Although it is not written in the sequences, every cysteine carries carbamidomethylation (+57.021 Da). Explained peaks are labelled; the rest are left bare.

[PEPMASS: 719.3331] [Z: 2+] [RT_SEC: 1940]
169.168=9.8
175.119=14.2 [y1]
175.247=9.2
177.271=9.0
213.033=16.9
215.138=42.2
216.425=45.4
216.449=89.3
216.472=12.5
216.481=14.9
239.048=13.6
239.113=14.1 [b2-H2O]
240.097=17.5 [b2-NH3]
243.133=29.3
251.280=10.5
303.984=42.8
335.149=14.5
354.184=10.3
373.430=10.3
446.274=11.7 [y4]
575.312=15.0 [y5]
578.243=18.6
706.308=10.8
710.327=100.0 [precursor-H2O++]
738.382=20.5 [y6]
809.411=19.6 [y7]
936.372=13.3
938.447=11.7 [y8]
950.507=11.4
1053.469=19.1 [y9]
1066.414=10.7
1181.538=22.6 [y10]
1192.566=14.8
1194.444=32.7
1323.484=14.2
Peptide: QQQDEAYEASLR [0.99]
PTMs: none | Monoisotopic mass: 1436.6532 Da | Explained intensity: 34% | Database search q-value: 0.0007 | Source protein: FAS-associated factor 2 (faf2, B3DID0) | Taxon: Danio rerio | Residues the ladder does not order: A9-L11
Apparently also in the isolation window: IEEEDDQGWCR, 2+, precursor 718.79. Ions: b2 243.13, y2 335.15, y4 578.24, y5 706.31, y9 1194.44, y10 1323.48

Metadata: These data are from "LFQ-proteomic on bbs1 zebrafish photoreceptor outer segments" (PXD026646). Biological source: Danio rerio. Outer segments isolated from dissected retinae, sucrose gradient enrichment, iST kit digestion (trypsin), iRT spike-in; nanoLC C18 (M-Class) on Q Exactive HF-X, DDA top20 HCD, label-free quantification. The digest was prepared with trypsin. Peptide fragmentation: HCD.